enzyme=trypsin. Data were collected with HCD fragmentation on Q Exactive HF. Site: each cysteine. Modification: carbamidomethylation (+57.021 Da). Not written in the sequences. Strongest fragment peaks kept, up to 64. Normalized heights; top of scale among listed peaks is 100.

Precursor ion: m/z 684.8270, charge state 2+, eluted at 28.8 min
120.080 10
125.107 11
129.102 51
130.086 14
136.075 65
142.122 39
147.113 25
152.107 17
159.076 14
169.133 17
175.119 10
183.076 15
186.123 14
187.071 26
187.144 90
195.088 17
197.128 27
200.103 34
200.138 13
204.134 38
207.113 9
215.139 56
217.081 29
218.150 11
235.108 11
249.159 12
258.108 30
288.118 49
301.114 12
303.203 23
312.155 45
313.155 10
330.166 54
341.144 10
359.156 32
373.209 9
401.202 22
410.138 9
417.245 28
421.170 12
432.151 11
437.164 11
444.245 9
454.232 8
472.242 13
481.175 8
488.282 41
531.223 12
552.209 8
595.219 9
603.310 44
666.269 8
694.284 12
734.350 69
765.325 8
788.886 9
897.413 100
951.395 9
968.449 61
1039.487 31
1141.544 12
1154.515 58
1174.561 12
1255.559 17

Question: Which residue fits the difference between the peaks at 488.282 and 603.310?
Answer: They sit 115.028 apart, and that matches aspartate (D) (residue mass 115.027).

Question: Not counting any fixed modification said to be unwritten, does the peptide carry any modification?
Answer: No modification to report.

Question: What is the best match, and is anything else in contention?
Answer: LTDAAYMDANVGK
Est. probability: 99%
Other contenders: none

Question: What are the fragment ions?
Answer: {"y1-H2O": 129.102, "y1-NH3": 130.086, "imm. Y": 136.075, "y1": 147.113, "int. DA-CO": 159.076, "y2-H2O": 186.123, "int. DA": 187.071, "a2": 187.144, "b2-H2O": 197.128, "y2": 204.134, "int. AY-CO": 207.113, "b2": 215.139, "int. TD": 217.081, "int. AY": 235.108, "int. DAA": 258.108, "int. TDA": 288.118, "int. DAN": 301.114, "y3": 303.203, "b3-H2O": 312.155, "b3": 330.166, "int. TDAA": 359.156, "a4": 373.209, "b4": 401.202, "int. YMD": 410.138, "y4": 417.245, "int. DAAY": 421.170, "int. MDAN": 432.151, "a5": 444.245, "b5-H2O": 454.232, "b5": 472.242, "int. AYMD": 481.175, "y5": 488.282, "y6": 603.310, "y7": 734.350, "y8": 897.413, "y9": 968.449, "y10": 1039.487, "y11": 1154.515, "y12": 1255.559}

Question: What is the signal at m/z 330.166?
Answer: m/z: 330.166 | Ion: b3 | Description: the first 3 residues (LTD), charge 1+

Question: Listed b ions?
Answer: b2, b3, b4 and b5.

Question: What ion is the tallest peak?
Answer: m/z 897.413 is identified as y8, representing the last 8 residues (YMDANVGK), charge 1+.

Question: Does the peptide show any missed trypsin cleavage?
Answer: Zero.